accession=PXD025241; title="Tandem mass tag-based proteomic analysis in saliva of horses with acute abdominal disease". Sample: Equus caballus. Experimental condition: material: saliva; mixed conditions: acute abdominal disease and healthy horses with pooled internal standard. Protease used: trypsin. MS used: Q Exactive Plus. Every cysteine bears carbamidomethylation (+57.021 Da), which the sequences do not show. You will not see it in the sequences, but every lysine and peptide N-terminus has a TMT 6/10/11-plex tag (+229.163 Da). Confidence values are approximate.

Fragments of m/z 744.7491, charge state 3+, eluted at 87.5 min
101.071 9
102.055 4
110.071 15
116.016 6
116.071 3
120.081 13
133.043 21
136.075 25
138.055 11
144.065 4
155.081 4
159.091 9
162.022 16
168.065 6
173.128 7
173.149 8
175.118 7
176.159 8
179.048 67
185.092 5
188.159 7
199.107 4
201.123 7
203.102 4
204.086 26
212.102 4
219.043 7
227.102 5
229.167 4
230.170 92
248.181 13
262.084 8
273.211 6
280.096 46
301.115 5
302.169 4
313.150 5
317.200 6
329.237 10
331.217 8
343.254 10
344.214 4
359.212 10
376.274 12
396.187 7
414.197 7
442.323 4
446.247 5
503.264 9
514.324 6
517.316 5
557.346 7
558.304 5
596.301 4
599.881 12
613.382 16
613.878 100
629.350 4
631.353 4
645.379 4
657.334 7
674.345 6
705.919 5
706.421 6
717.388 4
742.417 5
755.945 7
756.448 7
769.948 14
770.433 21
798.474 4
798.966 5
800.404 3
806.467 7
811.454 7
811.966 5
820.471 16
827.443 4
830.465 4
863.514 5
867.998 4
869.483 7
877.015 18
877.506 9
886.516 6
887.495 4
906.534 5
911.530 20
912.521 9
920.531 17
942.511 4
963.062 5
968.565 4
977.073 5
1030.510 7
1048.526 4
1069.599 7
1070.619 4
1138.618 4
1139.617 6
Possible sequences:
- ESGPGLVKPSQTLSLTC [99%]
Modified residues: only the fixed ones | Calculated mass: 2231.2237 Da | Error: +0.8 ppm | Matched intensity: 50% | Termini: one end was not made by the enzyme | Residues whose order the peaks leave open: P4-G5, L6-V7, P9-S10
Ions assigned:
613.878	b8++
230.170	intact tag
179.048	y1
280.096	y2
133.043	C(cam) immonium
911.530	b14-H2O++
877.015	b13++
920.531	b14++
820.471	b12++
769.948	b11++
359.212	b1
101.071	Q immonium
503.264	b3
262.084	y2-H2O
331.217	a1
657.334	b5
869.483	b7
414.197	int. PSQT
706.421	b10++ M+1
977.073	b15++
811.966	b12-NH3++
705.919	b10++
446.247	b2
313.150	int. PSQ
212.102	int. GPG
968.565	b15-NH3++
302.169	int. TLS
102.055	E immonium